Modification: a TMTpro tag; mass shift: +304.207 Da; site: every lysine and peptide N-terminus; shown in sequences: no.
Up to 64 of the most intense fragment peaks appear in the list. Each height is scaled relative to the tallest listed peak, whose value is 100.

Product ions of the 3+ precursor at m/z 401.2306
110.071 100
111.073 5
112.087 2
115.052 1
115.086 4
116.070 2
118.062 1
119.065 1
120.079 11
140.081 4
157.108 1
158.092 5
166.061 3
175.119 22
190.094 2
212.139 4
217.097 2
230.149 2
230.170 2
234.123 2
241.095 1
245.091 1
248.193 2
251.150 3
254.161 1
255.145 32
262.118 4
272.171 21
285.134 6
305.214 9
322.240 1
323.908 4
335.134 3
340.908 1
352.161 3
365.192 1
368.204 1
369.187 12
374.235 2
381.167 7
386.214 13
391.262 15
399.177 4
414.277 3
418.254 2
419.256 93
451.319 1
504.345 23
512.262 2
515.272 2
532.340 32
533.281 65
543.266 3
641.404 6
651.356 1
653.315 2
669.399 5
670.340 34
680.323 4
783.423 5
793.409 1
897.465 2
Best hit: NIHFNPR
How sure: 90%
Close rivals: NLHFNPR [10%]
Modifications: only the fixed ones; Elemental formula: C48[13C]7H85N15[15N]2O13; Mass error: +0.9 ppm; Matched intensity: 89%; Bonds covered: 6 of 6; Order not shown by the fragments: none
Peak assignments, taking the likeliest candidate:
110.07 → imm H
111.07 → imm H iso1
112.09 → imm R-NH3
120.08 → imm F
157.11 → y1-H2O
158.09 → y1-NH3
175.12 → y1
234.12 → int(FN-CO)
251.15 → int(IH)
254.16 → y2-H2O
255.15 → y2-NH3
262.12 → int(FN)
272.17 → y2
285.13 → int(HF)
305.21 → cleaved tag
368.20 → y3-H2O
369.19 → y3-NH3
386.21 → y3
391.26 → a1
399.18 → int(HFN)
419.26 → b1
504.35 → a2
512.26 → int(IHFN)
515.27 → y4-H2O
532.34 → b2
533.28 → y4
641.40 → a3
653.32 → y5-NH3
669.40 → b3
670.34 → y5
783.42 → y6

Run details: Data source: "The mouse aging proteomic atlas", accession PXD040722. Source organism: Mus musculus. Recorded for this sample: strain: C57BL/6J; genotype: wild type; mixed in run: ages 6, 15, 24 and 30 months. Digestion protease: trypsin. MS used: Orbitrap Fusion Lumos.